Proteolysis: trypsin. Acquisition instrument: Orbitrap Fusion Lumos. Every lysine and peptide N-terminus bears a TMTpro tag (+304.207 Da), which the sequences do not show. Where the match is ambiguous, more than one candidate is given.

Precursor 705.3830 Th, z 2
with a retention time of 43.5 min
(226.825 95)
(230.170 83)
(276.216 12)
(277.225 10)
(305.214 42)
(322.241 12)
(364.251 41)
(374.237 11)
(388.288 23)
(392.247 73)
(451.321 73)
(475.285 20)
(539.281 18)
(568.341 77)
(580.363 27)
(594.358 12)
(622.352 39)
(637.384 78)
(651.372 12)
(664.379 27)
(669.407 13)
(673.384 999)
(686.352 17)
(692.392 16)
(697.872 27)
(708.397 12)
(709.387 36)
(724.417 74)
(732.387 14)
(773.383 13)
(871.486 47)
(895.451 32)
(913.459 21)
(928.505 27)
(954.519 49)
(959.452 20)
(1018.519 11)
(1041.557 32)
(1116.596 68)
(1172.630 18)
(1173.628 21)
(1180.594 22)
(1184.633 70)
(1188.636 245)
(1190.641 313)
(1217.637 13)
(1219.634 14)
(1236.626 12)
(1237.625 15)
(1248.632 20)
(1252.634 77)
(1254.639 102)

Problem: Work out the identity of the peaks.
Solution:
y1 +K	451.32
y2 +E	580.36
y3 +G	637.38
y4 +S	724.42
y5 +F	871.49
y6 +M(+15.99)	1018.52
b1 +S	392.25
b2 +M(+15.99)	539.28
b3 +F	686.35
b4 +S	773.38
b6 +GE	959.45
y6-CH4SO	954.52
b2-CH4SO	475.29
b3-CH4SO	622.35
b4-CH4SO	709.39
b6-CH4SO	895.45
a1	364.25
prec-CH4SO(2+)	673.38
tag ion	305.21

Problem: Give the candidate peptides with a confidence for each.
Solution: SM(+15.99)FSGEK
Estimated confidence: 99%

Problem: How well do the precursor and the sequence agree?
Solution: That is an error of -0.2 ppm, since the calculated m/z is 705.3832.

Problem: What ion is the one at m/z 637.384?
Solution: The peak at m/z 637.384 is assigned to y3, which represents the last 3 residues (GEK), charge 1+.

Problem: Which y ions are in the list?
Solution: y1, y2, y3, y4, y5 and y6.

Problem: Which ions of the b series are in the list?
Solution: b1, b2, b3, b4 and b6.